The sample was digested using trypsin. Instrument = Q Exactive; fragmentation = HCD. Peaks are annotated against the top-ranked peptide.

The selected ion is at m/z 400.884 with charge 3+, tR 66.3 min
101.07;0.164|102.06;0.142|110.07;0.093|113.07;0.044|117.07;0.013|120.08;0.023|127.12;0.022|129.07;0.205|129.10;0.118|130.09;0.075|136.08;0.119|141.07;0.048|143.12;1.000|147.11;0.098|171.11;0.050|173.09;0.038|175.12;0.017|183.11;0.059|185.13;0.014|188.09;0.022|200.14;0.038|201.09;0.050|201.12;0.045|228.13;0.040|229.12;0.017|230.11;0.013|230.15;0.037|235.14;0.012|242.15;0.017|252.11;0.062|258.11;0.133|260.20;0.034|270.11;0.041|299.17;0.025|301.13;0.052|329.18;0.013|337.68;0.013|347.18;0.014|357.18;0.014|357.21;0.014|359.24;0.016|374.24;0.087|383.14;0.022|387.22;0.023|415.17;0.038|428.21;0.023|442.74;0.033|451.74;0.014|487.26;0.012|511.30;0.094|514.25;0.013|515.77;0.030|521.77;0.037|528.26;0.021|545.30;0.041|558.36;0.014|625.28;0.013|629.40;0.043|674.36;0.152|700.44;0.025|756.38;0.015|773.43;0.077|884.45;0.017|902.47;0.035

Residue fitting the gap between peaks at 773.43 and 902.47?
For a gap of 129.04, the match is glutamate (E), with residue mass 129.04.

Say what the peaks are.
147.11 = y1, 260.20 = y2, 374.24 = y3, 511.30 = y4, 674.36 = y5, 337.68 = y5 2+, 773.43 = y6, 387.22 = y6 2+, 902.47 = y7, 451.74 = y7 2+, 487.26 = y8 2+, 515.77 = y9 2+, 171.11 = b1, 228.13 = b2, 299.17 = b3, 428.21 = b4, 129.10 = y1-H2O, 130.09 = y1-NH3, 357.21 = y3-NH3, 442.74 = y7-H2O 2+, 143.12 = a1, 200.14 = a2, 101.07 = internal-GA-CO, 129.07 = internal-GA, 173.09 = internal-AE-CO, 201.09 = internal-AE, 201.12 = internal-EV-CO, 229.12 = internal-EV, 252.11 = internal-HN, 258.11 = internal-GAE, 301.13 = internal-YH, 357.18 = internal-GAEV, 415.17 = internal-YHN, 528.26 = internal-YHNL, 102.06 = immonium E, 110.07 = immonium H, 136.08 = immonium Y

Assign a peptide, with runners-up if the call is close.
1. (+57.02)-IGAEVYHNLK	0.85
2. anything else	0.15

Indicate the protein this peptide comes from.
Alpha-enolase (ENO1, P06733), residues 184 to 193.

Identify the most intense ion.
The peak at m/z 143.12 is assigned to a1, which represents the first residue (I), charge 1+, minus CO.